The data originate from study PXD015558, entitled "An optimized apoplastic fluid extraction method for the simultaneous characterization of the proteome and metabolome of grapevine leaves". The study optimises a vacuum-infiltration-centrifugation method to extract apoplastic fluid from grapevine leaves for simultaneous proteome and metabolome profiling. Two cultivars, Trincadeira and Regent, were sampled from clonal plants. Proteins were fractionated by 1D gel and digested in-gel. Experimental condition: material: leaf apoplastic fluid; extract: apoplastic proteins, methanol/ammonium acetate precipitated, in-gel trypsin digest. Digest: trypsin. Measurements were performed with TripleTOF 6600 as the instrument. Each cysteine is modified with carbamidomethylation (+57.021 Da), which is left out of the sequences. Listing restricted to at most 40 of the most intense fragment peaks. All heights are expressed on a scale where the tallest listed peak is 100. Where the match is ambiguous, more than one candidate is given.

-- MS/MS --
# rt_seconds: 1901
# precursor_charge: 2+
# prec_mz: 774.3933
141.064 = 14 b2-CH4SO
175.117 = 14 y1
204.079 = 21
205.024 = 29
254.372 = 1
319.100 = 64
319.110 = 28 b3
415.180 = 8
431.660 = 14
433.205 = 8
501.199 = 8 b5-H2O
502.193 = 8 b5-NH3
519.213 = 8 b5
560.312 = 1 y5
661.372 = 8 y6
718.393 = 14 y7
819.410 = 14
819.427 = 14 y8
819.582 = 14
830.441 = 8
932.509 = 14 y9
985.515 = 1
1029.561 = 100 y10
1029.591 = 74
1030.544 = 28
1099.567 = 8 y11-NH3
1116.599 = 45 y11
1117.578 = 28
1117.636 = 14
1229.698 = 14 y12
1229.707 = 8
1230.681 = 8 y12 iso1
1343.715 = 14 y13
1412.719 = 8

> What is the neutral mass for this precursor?
Result 1546.772 Da; calc: (m/z − 1.00728) × 2.

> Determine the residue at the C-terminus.
R = arginine.

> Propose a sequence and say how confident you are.
M[Oxidation]GNLSPLTGTSGQIR
Certainty: near certain, 99%

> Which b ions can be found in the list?
b3 and b5.

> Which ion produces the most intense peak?
Assignment for m/z 1029.561: y10, i.e. the last 10 residues (PLTGTSGQIR), charge 1+.